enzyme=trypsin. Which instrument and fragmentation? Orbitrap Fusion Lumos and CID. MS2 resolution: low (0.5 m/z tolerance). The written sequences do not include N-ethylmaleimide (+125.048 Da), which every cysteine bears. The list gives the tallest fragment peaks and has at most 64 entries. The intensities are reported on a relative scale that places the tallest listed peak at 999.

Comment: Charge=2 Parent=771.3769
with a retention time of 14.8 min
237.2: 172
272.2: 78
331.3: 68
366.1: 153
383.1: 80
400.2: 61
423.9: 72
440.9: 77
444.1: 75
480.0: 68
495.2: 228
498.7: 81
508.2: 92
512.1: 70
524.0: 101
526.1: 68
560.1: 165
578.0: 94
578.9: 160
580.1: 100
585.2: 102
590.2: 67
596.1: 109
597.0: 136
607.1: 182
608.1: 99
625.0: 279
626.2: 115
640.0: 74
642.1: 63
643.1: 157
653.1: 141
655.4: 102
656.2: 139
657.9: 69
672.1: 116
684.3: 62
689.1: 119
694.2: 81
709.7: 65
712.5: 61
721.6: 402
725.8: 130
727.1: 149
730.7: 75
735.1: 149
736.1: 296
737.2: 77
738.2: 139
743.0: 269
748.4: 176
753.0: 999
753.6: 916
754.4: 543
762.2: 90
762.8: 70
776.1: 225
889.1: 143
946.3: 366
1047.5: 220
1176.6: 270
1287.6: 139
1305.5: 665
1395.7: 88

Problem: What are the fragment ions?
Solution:
331.3 → y(3) +IAK
560.1 → y(5) +ND
689.1 → y(6) +E
776.1 → y(7) +S
889.1 → y(8) +I
946.3 → y(9) +G
1047.5 → y(10) +T
1176.6 → y(11) +E
1305.5 → y(12) +E
721.6 → y(13)++ +H
237.2 → b(2) +VH
366.1 → b(3) +E
495.2 → b(4) +E
596.1 → b(5) +T
653.1 → b(6) +G
1395.7 → b(13)
1287.6 → y(12)-H2O
578.0 → b(5)-H2O
748.4 → b(7)-H2O
625.0 → a(6)
738.2 → a(7)
762.2 → precursor-H2O++

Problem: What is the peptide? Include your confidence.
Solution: {"VHEETGISENDIAK": "99%"}

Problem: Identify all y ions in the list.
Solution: y3, y5, y6, y7, y8, y9, y10, y11, y12 and y13.

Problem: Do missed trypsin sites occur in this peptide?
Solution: Zero.

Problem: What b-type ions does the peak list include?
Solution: b2, b3, b4, b5, b6 and b13.